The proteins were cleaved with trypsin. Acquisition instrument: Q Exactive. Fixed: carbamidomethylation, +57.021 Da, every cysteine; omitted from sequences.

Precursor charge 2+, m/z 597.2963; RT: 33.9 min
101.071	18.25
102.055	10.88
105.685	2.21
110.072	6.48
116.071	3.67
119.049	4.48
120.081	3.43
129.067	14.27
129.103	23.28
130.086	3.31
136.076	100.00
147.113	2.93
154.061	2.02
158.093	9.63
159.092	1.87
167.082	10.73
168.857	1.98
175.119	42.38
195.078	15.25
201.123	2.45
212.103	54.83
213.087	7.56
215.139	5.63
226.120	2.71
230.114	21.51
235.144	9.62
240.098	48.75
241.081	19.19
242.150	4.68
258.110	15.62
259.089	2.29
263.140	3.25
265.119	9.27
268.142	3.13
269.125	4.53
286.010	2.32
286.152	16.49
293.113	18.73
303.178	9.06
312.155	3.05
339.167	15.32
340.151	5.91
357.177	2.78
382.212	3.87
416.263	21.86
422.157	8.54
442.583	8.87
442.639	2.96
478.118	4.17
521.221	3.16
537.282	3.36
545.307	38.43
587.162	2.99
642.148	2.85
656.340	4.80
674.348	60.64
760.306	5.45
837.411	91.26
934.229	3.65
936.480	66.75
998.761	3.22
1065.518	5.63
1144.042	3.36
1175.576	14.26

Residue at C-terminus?
It is arginine (R).

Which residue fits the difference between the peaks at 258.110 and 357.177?
The step is 99.067; valine (V) has residue mass 99.068 and matches it.

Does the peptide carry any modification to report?
No, none.

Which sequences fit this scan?
QEVYEEIQR (prob. 0.99)

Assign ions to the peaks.
a1 (101.071), imm E (102.055), imm Y (136.076), y1-NH3 (158.093), y1 (175.119), a2 (230.114), internal VY-CO (235.144), b2-H2O (240.098), b2-NH3 (241.081), internal IQ (242.150), b2 (258.110), internal VY (263.140), internal YE-CO (265.119), y2-NH3 (286.152), internal YE (293.113), y2 (303.178), b3-H2O (339.167), b3-NH3 (340.151), b3 (357.177), y3 (416.263), internal YEE (422.157), internal EVYE (521.221), y4 (545.307), y5-H2O (656.340), y5 (674.348), y6 (837.411), y7 (936.480), y8 (1065.518)

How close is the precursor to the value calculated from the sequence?
Referenced to the computed m/z of 597.2935, the error is +4.7 ppm.

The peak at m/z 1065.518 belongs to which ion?
The ion observed at m/z 1065.518 is y8. It represents the last 8 residues (EVYEEIQR), charge 1+.